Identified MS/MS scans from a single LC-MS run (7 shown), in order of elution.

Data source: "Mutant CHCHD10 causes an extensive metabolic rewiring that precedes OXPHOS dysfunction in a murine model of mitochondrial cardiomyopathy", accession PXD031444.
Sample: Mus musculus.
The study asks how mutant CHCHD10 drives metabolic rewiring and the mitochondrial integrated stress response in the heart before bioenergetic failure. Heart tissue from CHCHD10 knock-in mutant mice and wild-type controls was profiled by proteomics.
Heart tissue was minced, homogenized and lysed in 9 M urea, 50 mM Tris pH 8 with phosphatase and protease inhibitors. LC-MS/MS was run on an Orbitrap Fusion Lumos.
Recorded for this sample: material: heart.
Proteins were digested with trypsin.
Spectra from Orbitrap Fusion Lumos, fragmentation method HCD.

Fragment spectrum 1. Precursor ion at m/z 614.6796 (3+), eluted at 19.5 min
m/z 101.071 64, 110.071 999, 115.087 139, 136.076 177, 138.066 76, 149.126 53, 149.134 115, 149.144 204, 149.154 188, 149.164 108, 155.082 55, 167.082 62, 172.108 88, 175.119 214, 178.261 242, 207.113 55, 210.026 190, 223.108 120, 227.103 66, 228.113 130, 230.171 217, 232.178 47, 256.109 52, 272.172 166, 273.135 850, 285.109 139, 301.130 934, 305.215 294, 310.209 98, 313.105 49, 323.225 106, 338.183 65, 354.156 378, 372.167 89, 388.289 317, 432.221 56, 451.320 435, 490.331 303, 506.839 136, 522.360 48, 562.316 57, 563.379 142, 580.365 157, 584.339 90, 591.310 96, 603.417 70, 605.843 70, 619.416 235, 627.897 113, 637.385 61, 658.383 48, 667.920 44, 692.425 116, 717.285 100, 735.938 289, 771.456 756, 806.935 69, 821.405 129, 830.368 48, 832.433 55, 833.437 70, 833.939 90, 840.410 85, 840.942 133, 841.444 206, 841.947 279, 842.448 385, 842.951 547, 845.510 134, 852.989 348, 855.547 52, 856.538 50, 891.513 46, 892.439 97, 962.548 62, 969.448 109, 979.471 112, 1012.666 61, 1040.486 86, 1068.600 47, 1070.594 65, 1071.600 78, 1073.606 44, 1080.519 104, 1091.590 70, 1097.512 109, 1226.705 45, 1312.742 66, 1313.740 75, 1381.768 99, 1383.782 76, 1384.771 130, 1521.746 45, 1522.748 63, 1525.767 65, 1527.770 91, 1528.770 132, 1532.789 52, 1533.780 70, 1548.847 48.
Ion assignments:
110.071 → H immonium
136.076 → Y immonium
273.135 → a2
301.130 → b2
305.215 → tag ion
354.156 → b3-H2O
372.167 → b3
451.320 → y1
506.839 → y3++
563.379 → y4++
580.365 → y2
627.897 → y5++
692.425 → y6++
717.285 → b6
735.938 → y7++
771.456 → y8++
830.368 → b7
852.989 → y9++
1012.666 → y3
Sequences that fit:
  HYASEEIK(+304.21)EK(+304.21)	99%
Error: -0.6 ppm | Share of listed intensity explained: 42% | Cleavages seen: 9 of 9 | Protein's organism: Mus musculus | Order taken from the database: none

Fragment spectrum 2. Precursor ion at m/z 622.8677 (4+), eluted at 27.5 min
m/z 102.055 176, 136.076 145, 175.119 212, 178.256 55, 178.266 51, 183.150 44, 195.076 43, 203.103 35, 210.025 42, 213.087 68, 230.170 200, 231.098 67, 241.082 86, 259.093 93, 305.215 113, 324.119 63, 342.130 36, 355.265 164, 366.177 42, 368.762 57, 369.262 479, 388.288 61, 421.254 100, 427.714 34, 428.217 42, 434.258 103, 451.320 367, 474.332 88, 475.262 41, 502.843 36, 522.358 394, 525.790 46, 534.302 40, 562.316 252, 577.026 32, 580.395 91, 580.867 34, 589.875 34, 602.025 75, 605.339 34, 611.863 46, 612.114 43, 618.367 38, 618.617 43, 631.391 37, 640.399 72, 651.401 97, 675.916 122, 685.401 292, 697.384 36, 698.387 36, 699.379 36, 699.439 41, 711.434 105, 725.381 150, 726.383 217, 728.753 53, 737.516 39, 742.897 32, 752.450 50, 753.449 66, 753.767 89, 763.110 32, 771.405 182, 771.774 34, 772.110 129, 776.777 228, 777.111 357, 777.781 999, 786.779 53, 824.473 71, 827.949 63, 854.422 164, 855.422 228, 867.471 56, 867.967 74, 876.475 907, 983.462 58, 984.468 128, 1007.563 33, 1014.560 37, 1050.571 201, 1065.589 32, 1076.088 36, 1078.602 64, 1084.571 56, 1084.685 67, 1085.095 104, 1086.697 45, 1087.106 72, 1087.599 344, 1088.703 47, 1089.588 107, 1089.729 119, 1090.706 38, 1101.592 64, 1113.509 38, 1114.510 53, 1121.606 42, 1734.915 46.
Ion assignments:
175.119 → y1
305.215 → tag ion
369.262 → b1++
421.254 → y7++
474.332 → b3++
475.262 → y4
502.843 → b4++
525.790 → y9-NH3++
534.302 → y9++
580.867 → b6-H2O++
589.875 → b6++
602.025 → b12+++
605.339 → y11++
618.367 → precursor-H2O++++
618.617 → precursor-NH3++++
631.391 → b7-H2O++
640.399 → b7++
675.916 → b8++
685.401 → y6
699.379 → y13++
711.434 → b9++
737.516 → b1
742.897 → y14++
771.405 → y15++
827.949 → y16++
867.471 → y17-H2O++
867.967 → y17-NH3++
876.475 → y17++
1050.571 → y9-NH3
1121.606 → y10-NH3
1734.915 → y17-NH3
Sequences that fit:
  (+304.21)-K(+304.21)PLGSSTAAPQ(+0.98)RPIATQR	98%
Error: -0.1 ppm | Share of listed intensity explained: 33% | Cleavages seen: 13 of 17 | Protein's organism: Mus musculus | Order taken from the database: P10-Q11, P13-I14, A15-Q17

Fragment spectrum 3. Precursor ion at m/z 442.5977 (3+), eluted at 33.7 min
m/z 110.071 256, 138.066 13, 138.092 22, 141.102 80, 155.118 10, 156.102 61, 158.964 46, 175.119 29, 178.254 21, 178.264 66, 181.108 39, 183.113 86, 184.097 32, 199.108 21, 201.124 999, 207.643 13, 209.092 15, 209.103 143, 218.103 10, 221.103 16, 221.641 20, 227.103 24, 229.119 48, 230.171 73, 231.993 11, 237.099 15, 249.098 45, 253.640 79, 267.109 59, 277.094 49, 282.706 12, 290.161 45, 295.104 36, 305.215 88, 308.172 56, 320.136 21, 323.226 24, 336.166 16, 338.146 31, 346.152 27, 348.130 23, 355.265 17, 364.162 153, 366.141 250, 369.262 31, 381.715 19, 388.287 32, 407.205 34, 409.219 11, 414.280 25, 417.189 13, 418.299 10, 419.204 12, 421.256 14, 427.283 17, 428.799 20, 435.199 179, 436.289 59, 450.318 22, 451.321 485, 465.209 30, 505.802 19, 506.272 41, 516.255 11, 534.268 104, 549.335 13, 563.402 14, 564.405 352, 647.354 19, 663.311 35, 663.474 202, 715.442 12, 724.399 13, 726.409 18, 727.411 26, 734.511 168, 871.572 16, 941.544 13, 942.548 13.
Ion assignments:
110.071 → H immonium
181.108 → internal HA-CO
199.108 → internal PE-CO
201.124 → a2
209.092 → internal PE-H2O
209.103 → internal HA
227.103 → internal PE
229.119 → b2
249.098 → internal EH-H2O
267.109 → internal EH
282.706 → y2++
305.215 → tag ion
308.172 → internal HAV
320.136 → internal EHA-H2O
338.146 → internal EHA
346.152 → internal PEH-H2O
364.162 → internal PEH
421.256 → internal HAVL
435.199 → internal PEHA
436.289 → y5++
451.321 → y1
534.268 → internal PEHAV
549.335 → y7++
564.405 → y2
647.354 → internal PEHAVL
663.311 → b6
663.474 → y3
734.511 → y4
871.572 → y5
Sequences that fit:
  DLPEHAVLK(+304.21)	99%
Error: +2.8 ppm | Share of listed intensity explained: 69% | Cleavages seen: 6 of 8 | Protein's organism: Mus musculus | Order taken from the database: D1-L2, P3-E4

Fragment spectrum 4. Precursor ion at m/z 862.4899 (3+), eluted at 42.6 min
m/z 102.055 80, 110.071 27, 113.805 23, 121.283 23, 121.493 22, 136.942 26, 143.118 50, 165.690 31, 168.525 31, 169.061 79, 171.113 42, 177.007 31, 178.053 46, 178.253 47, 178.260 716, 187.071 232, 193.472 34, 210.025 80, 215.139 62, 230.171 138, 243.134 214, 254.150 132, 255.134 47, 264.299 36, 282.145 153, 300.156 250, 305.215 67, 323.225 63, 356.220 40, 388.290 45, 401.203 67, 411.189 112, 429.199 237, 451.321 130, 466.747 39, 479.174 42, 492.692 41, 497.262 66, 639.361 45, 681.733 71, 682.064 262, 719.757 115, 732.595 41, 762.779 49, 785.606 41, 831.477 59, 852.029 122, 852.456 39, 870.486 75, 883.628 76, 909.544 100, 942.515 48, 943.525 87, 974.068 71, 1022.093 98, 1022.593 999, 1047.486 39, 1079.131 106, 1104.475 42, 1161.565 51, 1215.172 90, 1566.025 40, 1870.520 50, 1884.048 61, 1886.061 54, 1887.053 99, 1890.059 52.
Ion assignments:
102.055 → a1
143.118 → internal GL-CO
169.061 → b2-H2O
171.113 → internal GL
187.071 → b2
215.139 → internal LE-CO
243.134 → internal LE
282.145 → b3-H2O
300.156 → b3
305.215 → tag ion
356.220 → internal LEL
401.203 → a4
411.189 → b4-H2O
429.199 → b4
451.321 → y1
762.779 → y11+++
852.029 → y6++
883.628 → y2
909.544 → y7++
974.068 → y8++
1022.593 → y9++
1079.131 → y10++
Sequences that fit:
  EGLELPEDEEEK(+304.21)K(+304.21)K(+304.21)	99%
Error: +2.4 ppm | Share of listed intensity explained: 50% | Cleavages seen: 9 of 13 | Order taken from the database: E1-G2, E9-K12

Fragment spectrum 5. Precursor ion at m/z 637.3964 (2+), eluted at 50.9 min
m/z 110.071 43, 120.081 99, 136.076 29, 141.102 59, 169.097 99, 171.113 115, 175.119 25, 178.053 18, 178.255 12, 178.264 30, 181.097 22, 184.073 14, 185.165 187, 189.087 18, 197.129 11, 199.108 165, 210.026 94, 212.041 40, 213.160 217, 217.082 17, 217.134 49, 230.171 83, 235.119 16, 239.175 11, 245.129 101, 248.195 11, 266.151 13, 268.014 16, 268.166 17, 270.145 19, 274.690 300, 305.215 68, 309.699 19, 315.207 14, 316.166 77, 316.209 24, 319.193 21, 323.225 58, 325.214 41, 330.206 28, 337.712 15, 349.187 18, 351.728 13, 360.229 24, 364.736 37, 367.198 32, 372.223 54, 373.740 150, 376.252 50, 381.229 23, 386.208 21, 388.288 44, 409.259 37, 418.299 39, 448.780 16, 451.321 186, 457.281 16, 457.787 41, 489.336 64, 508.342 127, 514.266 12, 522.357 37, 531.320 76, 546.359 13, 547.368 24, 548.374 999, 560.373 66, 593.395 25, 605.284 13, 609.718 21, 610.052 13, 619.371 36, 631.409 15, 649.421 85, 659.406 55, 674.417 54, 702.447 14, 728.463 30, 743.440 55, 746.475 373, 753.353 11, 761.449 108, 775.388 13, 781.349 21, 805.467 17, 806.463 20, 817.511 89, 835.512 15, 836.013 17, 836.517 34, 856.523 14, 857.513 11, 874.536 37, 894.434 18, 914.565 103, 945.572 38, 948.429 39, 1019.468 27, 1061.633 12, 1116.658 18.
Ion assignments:
120.081 → F immonium
141.102 → internal PA-CO
169.097 → internal PA
171.113 → internal PT-CO
181.097 → internal PT-H2O
185.165 → a2
199.108 → internal PT
213.160 → b2
217.134 → internal FP-CO
245.129 → internal FP
266.151 → internal PAP
270.145 → internal APT
305.215 → tag ion
316.166 → internal FPA
360.229 → b3
364.736 → y4-H2O++
367.198 → internal PAPT
373.740 → y4++
409.259 → y5++
448.780 → y6-H2O++
451.321 → y1
457.281 → b4
457.787 → y6++
531.320 → y7++
548.374 → y2
631.409 → y3-H2O
649.421 → y3
728.463 → y4-H2O
746.475 → y4
805.467 → b8-H2O
817.511 → y5
914.565 → y6
1061.633 → y7
Sequences that fit:
  VIFPAPTPK(+304.21)	99%
Error: +1.3 ppm | Share of listed intensity explained: 61% | Cleavages seen: 7 of 8 | Protein's organism: Mus musculus | Order taken from the database: V1-I2

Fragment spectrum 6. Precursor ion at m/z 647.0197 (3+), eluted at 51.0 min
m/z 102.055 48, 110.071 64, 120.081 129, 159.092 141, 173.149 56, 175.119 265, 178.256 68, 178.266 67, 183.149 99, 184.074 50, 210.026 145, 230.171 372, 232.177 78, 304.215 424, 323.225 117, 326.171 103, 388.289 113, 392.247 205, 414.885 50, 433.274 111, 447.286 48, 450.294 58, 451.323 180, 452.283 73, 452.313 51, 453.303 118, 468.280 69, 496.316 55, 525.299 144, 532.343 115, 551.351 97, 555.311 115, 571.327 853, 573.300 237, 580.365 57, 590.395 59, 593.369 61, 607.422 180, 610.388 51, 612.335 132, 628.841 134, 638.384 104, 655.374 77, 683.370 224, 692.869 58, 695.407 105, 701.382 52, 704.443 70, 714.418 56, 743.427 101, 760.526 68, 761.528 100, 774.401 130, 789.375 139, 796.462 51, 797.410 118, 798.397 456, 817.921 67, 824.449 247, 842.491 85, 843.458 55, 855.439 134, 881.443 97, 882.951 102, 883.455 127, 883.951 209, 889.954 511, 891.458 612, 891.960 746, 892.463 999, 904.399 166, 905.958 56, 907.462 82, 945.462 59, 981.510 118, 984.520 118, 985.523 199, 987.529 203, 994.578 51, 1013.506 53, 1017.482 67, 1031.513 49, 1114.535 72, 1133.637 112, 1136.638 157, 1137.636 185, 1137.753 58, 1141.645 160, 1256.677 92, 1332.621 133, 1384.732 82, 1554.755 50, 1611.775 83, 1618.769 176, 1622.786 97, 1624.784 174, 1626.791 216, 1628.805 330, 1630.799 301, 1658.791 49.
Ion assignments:
120.081 → F immonium
159.092 → W immonium
175.119 → y1
304.215 → y2++
392.247 → b1
555.311 → b2
571.327 → y6++
590.395 → y2-NH3
607.422 → y2
612.335 → b3
628.841 → y7++
655.374 → a4
683.370 → b4
692.869 → y9++
704.443 → y3-NH3
774.401 → y10++
798.397 → b5
945.462 → b6
994.578 → y5
1141.645 → y6
1256.677 → y7
1332.621 → b9
1384.732 → y9
Sequences that fit:
  (+304.21)-SYGAN(+0.98)FSWNK(+304.21)R	99%
Error: +6.6 ppm | Share of listed intensity explained: 28% | Cleavages seen: 8 of 10 | Protein's organism: Mus musculus | Order taken from the database: S7-N9

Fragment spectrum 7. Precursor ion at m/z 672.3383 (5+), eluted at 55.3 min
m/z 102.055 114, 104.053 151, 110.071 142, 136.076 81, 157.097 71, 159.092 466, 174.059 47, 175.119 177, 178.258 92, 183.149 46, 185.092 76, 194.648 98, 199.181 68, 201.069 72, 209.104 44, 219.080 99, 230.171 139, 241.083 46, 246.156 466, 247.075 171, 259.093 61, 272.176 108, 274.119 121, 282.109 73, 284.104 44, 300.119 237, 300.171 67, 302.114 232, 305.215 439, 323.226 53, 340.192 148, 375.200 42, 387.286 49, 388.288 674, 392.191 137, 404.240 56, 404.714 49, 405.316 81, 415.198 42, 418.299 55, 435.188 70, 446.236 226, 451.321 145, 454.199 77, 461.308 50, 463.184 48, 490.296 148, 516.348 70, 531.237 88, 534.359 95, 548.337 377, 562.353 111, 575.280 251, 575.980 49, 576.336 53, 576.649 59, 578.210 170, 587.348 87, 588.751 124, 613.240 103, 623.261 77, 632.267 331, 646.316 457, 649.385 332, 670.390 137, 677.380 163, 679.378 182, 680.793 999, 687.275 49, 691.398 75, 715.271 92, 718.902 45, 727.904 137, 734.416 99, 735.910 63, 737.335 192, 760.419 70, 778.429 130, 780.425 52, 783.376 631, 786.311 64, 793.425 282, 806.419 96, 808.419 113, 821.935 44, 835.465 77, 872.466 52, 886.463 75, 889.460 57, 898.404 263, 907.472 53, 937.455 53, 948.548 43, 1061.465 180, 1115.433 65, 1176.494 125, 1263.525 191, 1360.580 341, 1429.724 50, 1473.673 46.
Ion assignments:
102.055 → E immonium
104.053 → M immonium
110.071 → H immonium
136.076 → Y immonium
157.097 → internal PS-CO
159.092 → W immonium
175.119 → y1
185.092 → internal PS
209.104 → internal HA
219.080 → a2
241.083 → internal EE-H2O
246.156 → y2
247.075 → b2
259.093 → internal EE
272.176 → internal WI-CO
274.119 → internal DW-CO
282.109 → internal PSD-H2O
300.119 → internal PSD
300.171 → internal WI
302.114 → internal DW
305.215 → tag ion
340.192 → b3++
375.200 → y3
392.191 → y7++
404.714 → b4++
415.198 → internal DWI
446.236 → y4
454.199 → y12+++
463.184 → internal PSDY
516.348 → internal TK(+304.21)-H2O
531.237 → y9++
534.359 → internal TK(+304.21)
548.337 → internal DK(+304.21)
562.353 → internal K(+304.21)E
575.280 → y5
578.210 → internal PSDYD
588.751 → y10++
623.261 → y11-H2O++
632.267 → y11++
646.316 → y6
649.385 → internal TK(+304.21)D
677.380 → internal DK(+304.21)E
679.378 → b3
680.793 → y12++
691.398 → internal K(+304.21)EE
715.271 → internal PSDYDH
734.416 → internal K(+304.21)DW
735.910 → b7++
737.335 → y13++
778.429 → internal ETK(+304.21)D
780.425 → a4
783.376 → y7
793.425 → b8++
806.419 → internal DK(+304.21)EE
808.419 → b4
835.465 → internal TK(+304.21)DW
886.463 → b9++
898.404 → y8
937.455 → b5
1061.465 → y9
1176.494 → y10
1263.525 → y11
1360.580 → y12
1473.673 → y13
Sequences that fit:
  MDK(+304.21)EETK(+304.21)DWILPSDYDHAEAEAR	99%
Error: +2.1 ppm | Share of listed intensity explained: 78% | Cleavages seen: 20 of 22 | Protein's organism: Mus musculus | Order taken from the database: M1-D2, T6-K7